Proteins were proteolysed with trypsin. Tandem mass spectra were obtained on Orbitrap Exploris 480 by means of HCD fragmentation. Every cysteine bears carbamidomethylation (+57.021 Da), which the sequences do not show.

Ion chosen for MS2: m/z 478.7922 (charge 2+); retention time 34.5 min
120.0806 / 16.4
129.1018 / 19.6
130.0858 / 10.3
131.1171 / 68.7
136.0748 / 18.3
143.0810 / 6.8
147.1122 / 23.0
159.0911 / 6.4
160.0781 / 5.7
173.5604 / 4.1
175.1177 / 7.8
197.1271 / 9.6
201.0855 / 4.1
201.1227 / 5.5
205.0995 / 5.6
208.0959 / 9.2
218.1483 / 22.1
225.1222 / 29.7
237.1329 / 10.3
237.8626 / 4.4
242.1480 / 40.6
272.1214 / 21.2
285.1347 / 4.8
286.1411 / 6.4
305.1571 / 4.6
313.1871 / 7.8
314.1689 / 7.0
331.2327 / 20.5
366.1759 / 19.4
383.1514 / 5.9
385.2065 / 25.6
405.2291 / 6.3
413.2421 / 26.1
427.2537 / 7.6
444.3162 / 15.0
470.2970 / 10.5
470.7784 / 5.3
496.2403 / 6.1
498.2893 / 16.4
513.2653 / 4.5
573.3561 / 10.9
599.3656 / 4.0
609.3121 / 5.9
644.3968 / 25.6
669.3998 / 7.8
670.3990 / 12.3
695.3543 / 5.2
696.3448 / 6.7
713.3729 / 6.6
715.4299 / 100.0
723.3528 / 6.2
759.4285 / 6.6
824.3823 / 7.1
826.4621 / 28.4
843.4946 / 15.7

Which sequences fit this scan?
LQAAELLAK (0.99)

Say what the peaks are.
129.1018 -> y(1)-H2O, 130.0858 -> y(1)-NH3, 143.0810 -> internal AA, 147.1122 -> y(1), 201.0855 -> internal AE, 201.1227 -> y(2)-NH3, 218.1483 -> y(2), 225.1222 -> b(2)-NH3, 242.1480 -> b(2), 272.1214 -> internal AAE, 313.1871 -> b(3), 314.1689 -> internal AEL, 331.2327 -> y(3), 385.2065 -> internal AAEL, 413.2421 -> y(8)-H2O^2, 427.2537 -> internal AELL, 444.3162 -> y(4), 496.2403 -> b(5)-NH3, 513.2653 -> b(5), 573.3561 -> y(5), 609.3121 -> b(6)-NH3, 644.3968 -> y(6), 715.4299 -> y(7), 826.4621 -> y(8)-NH3, 843.4946 -> y(8)

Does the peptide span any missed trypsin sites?
Missed sites: 0.

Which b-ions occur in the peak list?
b2, b3 and b5.